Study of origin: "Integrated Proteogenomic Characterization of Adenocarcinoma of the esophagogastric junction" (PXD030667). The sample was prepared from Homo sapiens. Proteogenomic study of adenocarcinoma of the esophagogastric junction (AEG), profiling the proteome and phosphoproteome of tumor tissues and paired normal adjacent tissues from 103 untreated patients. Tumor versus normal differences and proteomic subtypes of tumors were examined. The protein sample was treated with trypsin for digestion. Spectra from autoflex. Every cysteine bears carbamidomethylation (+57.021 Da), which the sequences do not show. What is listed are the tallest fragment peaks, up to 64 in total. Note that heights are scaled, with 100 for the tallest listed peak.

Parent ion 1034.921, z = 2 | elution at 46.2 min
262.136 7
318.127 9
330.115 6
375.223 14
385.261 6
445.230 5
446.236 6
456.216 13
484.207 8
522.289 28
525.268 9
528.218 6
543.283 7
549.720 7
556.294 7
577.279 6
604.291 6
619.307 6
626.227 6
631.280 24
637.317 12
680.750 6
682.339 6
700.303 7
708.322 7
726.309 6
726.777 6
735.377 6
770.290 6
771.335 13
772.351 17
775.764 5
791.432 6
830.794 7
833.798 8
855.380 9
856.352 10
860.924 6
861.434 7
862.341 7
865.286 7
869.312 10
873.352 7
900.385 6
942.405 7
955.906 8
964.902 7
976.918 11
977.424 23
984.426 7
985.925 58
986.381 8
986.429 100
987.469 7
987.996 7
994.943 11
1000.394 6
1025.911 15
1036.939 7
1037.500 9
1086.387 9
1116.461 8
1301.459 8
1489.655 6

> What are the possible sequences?
ATSSHFS(ph)ASEESMDFLDK
Certainty: high

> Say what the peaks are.
986.429 (p-H3PO4++ isotope) | 985.925 (p-H3PO4++) | 522.289 (y4) | 631.280 (b6) | 1025.911 (p-H2O++) | 375.223 (y3) | 771.335 (b8-H3PO4) | 456.216 (a5) | 637.317 (y5) | 869.312 (b8) | 856.352 (y15-H3PO4++) | 855.380 (y7) | 484.207 (b5) | 1116.461 (b11-H3PO4) | 1301.459 (b12) | 700.303 (b7-H3PO4) | 984.426 (y8) | 262.136 (y2) | 619.307 (y5-H2O)

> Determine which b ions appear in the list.
b5, b6, b8 and b12.

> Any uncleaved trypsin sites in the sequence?
None present.

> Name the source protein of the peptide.
MYND-type zinc finger-containing chromatin reader ZMYND8 (ZMYND8, Q9ULU4), residues 454 to 471.

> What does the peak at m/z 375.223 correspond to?
Peak at m/z 375.223, assigned y3: the last 3 residues (LDK), charge 1+.